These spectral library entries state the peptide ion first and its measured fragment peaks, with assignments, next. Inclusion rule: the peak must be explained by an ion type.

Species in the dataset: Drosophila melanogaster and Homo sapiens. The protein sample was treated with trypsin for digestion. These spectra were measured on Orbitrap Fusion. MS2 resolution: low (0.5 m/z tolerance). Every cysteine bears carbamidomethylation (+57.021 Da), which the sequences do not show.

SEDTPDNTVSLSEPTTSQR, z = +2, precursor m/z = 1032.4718
mz:175.1 ab:8 [y1]
mz:217.2 ab:14 [b2]
mz:332.1 ab:10 [b3]
mz:390.2 ab:12 [y3]
mz:415.1 ab:9 [b4-H2O]
mz:530.2 ab:9 [b5]
mz:689.3 ab:100 [y6]
mz:690.2 ab:14 [y6 isotope]
mz:816.5 ab:31 [y15^2+]
mz:818.2 ab:25 [y7]
mz:819.3 ab:11 [y7 isotope]
mz:905.4 ab:51 [y8]
mz:906.3 ab:18 [y8 isotope]
mz:915.6 ab:10 [y17-H2O^2+]
mz:1018.4 ab:26 [y9]
mz:1087.4 ab:9 [y10-H2O]
mz:1105.4 ab:79 [y10]
mz:1106.6 ab:31 [y10 isotope]
mz:1204.5 ab:23 [y11]
Confidence: 0.99

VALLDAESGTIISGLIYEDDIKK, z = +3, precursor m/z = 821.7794
mz:129.1 ab:19 [y1-H2O or y2-H2O^2+]
mz:143.1 ab:32 [a2]
mz:171.0 ab:86 [b2]
mz:199.2 ab:36 [b4^2+]
mz:275.2 ab:24 [y2]
mz:284.2 ab:86 [b3]
mz:618.3 ab:19 [y5]
mz:876.5 ab:44 [y16^2+]
mz:910.4 ab:56 [y7]
mz:911.3 ab:25 [y7 isotope]
mz:941.4 ab:25 [y17^2+]
mz:976.6 ab:38 [y18^2+]
mz:1023.4 ab:27 [y8]
mz:1034.1 ab:100 [y19^2+]
mz:1090.7 ab:49 [y20^2+]
mz:1193.5 ab:22 [y10]
mz:1280.5 ab:25 [y11]
Confidence: 0.99